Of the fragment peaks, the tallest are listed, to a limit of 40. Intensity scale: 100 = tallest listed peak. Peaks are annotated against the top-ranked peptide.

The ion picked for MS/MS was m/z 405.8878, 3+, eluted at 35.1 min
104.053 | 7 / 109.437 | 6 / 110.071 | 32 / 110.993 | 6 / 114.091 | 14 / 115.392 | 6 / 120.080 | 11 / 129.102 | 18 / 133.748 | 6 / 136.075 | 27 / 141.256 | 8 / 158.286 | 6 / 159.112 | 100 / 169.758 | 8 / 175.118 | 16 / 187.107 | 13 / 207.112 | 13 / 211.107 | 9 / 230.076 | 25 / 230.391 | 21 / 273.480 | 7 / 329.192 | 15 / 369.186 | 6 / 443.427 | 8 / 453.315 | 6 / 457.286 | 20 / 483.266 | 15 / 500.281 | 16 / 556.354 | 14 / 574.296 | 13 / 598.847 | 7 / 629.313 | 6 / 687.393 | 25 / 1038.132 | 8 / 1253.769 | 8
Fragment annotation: 159.112 (a(2)) | 687.393 (y(6)) | 230.076 (int(DGG)) | 457.286 (y(4)) | 175.118 (y(1)) | 329.192 (y(3)) | 556.354 (y(5)) | 187.107 (b(2)) | 104.053 (immonium M)
Peptide call: SVDGGLMVKGPR
ID confidence: 99%
Modifications: none; Error: -2.1 ppm; Matched intensity: 45%; Bond coverage: 6 of 11; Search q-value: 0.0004; Protein's organism: Homo sapiens

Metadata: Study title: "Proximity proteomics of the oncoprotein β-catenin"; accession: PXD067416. Sample from Homo sapiens. Experimental condition: strain: HEK293T; material: cells, streptavidin pull-down of biotinylated proteins; treatment: biotin; dose: 500 µM biotin; time: 0.5 h biotin labelling; medium: DMEM with 10% fetal bovine serum. The proteins were cleaved with trypsin. Data were collected with HCD fragmentation on LTQ Orbitrap Velos.